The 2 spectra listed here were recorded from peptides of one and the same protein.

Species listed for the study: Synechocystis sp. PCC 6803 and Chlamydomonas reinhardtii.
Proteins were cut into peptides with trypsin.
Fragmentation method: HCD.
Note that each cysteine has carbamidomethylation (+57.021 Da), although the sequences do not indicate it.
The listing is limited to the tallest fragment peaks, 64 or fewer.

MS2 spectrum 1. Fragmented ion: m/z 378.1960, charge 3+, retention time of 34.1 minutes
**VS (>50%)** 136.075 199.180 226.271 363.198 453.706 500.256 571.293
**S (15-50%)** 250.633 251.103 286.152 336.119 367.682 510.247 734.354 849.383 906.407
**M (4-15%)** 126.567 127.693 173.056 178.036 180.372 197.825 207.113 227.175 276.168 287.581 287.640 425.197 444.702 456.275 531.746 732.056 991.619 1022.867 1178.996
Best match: LLGDYAHSTR
Estimated probability: 0.99
What each peak is: 136.075 is immonium Y | 173.056 is internal-GD | 199.180 is a2 | 227.175 is b2 | 250.633 is y4++ | 276.168 is y2 | 286.152 is y5++ | 336.119 is internal-GDY | 363.198 is y3 | 367.682 is y6++ | 425.197 is y7++ | 444.702 is y8-H2O++ | 453.706 is y8++ | 500.256 is y4 | 510.247 is y9++ | 571.293 is y5 | 734.354 is y6 | 849.383 is y7 | 906.407 is y8

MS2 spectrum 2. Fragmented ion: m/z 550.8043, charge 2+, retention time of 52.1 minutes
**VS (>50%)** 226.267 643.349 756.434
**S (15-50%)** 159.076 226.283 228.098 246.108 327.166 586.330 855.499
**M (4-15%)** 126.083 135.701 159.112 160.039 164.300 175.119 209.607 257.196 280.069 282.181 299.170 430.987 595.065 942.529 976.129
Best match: TGSVLGNSPLR
Estimated probability: 0.99
What each peak is: 159.076 is b2 | 175.119 is y1 | 228.098 is b3-H2O | 246.108 is b3 | 327.166 is b4-H2O | 586.330 is y5 | 643.349 is y6 | 756.434 is y7 | 855.499 is y8 | 942.529 is y9

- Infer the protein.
  RRM domain-containing protein (CHLRE_10g439700v5, A8IIL8, Chlamydomonas reinhardtii).

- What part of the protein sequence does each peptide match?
  TGSVLGNSPLR (254-264), LLGDYAHSTR (324-333).

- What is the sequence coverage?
  21 out of 464 residues (5%).